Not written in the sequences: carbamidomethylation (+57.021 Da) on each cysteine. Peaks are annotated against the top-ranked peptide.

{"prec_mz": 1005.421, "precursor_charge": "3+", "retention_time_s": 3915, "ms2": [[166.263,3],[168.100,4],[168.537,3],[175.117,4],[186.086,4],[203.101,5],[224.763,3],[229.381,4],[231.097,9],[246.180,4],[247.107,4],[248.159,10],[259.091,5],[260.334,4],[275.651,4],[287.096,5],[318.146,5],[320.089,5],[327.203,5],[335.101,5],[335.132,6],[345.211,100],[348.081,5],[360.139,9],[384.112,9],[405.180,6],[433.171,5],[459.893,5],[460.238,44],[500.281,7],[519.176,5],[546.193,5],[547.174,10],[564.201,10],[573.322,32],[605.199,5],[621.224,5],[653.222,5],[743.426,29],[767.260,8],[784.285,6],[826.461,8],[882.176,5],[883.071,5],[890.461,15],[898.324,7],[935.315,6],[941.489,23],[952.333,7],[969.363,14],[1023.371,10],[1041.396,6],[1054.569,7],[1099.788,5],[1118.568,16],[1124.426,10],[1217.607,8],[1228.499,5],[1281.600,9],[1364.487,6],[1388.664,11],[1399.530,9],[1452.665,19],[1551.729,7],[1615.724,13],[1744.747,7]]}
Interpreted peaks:
- 186.086: internal NA
- 203.101: internal TE-CO
- 231.097: internal TE
- 248.159: y2
- 259.091: internal EE
- 287.096: b4
- 318.146: internal M(ox)GI
- 320.089: internal DM(ox)G
- 327.203: y3-H2O
- 335.101: internal GNM(diox)
- 335.132: internal GNY
- 345.211: y3
- 360.139: internal TEE
- 384.112: b5-NH3
- 433.171: internal IDM(ox)G
- 460.238: y4
- 546.193: b6-H2O
- 547.174: b6-NH3
- 564.201: b6
- 573.322: y5
- 621.224: b7
- 743.426: y7
- 767.260: b8-NH3
- 784.285: b8
- 826.461: y8-CH4SO
- 890.461: y8
- 898.324: b9
- 941.489: y9-CH4SO
- 952.333: b10-NH3
- 969.363: b10
- 1023.371: b11-NH3
- 1054.569: y10-CH4SO
- 1118.568: y10
- 1124.426: b12-NH3
- 1217.607: y11-CH4SO
- 1281.600: y11
- 1388.664: y13-CH4SO
- 1399.530: b14
- 1452.665: y13
- 1551.729: y14-CH4SO
- 1615.724: y14
Rank 1: GGDGNYGYNAATEEYGNM(diox)IDM(ox)GILDPTK [90%]
Mods: dioxidation on M18 and oxidation on M21; Bond coverage: 16 of 27; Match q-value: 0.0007; Precursor neutral mass: 3013.241 Da; Order not fixed by the main ion series: G1-G4, N5-Y6, A11-E14, G16-N17, I19-D20, G22-I23, T27-K28

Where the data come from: Proteolytic enzyme: trypsin. Instrument and fragmentation method: Orbitrap Fusion Lumos, HCD.